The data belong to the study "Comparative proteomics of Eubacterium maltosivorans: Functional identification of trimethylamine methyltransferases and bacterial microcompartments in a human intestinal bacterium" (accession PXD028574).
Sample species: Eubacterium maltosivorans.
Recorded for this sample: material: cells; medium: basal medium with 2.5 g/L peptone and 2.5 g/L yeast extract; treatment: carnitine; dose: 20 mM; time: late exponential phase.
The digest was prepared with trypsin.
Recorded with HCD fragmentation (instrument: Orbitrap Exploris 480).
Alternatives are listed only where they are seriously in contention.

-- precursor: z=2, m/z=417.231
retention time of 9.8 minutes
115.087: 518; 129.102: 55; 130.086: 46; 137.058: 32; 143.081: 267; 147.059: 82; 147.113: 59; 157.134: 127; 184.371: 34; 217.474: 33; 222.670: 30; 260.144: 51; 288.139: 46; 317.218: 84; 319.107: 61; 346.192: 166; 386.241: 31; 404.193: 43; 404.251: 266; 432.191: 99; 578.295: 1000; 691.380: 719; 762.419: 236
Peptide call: AAIC(pam)SGLK
Confidence: 90%
Other possibilities: n/a
Mods: propionamide on C4 | Cleavages seen: 6 of 7 | Residues the ladder does not order: G6-L7
Peak labels:
147.113,y1 +K
317.218,y3 +GL
404.251,y4 +S
578.295,y5 +C(pam)
691.380,y6 +I
346.192,y6²⁺
762.419,y7 +A
143.081,b2 +AA
129.102,y1-H2O
130.086,y1-NH3
386.241,y4-H2O
115.087,a2
260.144,internal IC(pam)-CO
288.139,internal IC(pam)
319.107,internal C(pam)SG
432.191,internal IC(pam)SG